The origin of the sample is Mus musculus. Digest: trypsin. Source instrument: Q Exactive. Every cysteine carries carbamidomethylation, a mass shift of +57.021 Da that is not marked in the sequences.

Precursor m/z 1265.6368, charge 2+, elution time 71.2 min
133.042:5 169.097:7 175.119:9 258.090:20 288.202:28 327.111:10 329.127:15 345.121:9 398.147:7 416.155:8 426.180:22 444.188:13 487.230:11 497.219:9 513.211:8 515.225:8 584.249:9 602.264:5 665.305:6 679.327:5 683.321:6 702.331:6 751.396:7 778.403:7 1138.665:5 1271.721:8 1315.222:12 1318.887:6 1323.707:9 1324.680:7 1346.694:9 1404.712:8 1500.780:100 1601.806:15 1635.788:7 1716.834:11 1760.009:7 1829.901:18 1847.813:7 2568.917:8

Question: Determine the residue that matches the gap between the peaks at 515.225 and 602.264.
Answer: A difference of 87.039 is observed; it matches serine (S), residue mass 87.032.

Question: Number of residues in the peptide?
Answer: It has 23 residues.

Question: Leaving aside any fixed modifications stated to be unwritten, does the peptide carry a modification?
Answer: No, none to report.

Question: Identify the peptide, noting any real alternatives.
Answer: {"APCSVSVLDTPGPPINFVFEDIR": "99%"}

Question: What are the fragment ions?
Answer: 133.04: C(cam) immonium, 169.10: b2, 175.12: y1, 258.09: internal PC, 288.20: y2, 327.11: internal PCS-H2O, 329.13: b3, 345.12: internal PCS, 398.15: b4-H2O, 416.16: b4, 444.19: internal PCSV, 487.23: a5, 497.22: b5-H2O, 515.23: b5, 584.25: b6-H2O, 602.26: b6, 679.33: y5, 683.32: b7-H2O, 778.40: y6, 1346.69: y11, 1500.78: y13, 1601.81: y14, 1716.83: y15, 1829.90: y16

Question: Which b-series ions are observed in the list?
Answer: b2, b3, b4, b5 and b6.